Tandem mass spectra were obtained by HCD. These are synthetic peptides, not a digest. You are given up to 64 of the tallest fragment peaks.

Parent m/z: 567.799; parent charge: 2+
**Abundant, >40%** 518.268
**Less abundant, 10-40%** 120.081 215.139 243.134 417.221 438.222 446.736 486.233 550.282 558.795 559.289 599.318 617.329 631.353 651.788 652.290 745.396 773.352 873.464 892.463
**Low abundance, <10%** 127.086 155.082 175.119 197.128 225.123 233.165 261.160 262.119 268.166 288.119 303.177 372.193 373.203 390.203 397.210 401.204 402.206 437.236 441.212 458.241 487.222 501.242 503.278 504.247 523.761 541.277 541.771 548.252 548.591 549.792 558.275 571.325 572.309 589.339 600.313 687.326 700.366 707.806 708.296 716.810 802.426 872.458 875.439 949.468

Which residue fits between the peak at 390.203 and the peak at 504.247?
That is a gap of 114.044, so it matches asparagine (N) (residue mass 114.043).

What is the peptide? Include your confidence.
  ELFNITNGAR 99%

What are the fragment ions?
* 120.08 = imm F
* 175.12 = y1
* 215.14 = a2
* 225.12 = b2-H2O
* 233.17 = int. LF-CO
* 243.13 = b2
* 261.16 = int. LF
* 262.12 = int. FN
* 303.18 = y3
* 372.19 = b3-H2O
* 373.20 = y7 2+
* 390.20 = b3
* 417.22 = y4
* 438.22 = y8-NH3 2+
* 446.74 = y8 2+
* 486.23 = b4-H2O
* 487.22 = b4-NH3
* 501.24 = y5-NH3
* 503.28 = y9 2+
* 504.25 = b4
* 518.27 = y5
* 558.80 = parent-H2O 2+
* 559.29 = parent-NH3 2+
* 589.34 = a5
* 599.32 = b5-H2O
* 617.33 = b5
* 631.35 = y6
* 700.37 = b6-H2O
* 745.40 = y7
* 875.44 = y8-NH3
* 892.46 = y8

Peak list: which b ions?
b2, b3, b4 and b5.

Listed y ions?
y1, y3, y4, y5, y6, y7, y8 and y9.

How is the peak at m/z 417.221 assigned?
Peak at m/z 417.221, assigned y4: the last 4 residues (NGAR), charge 1+.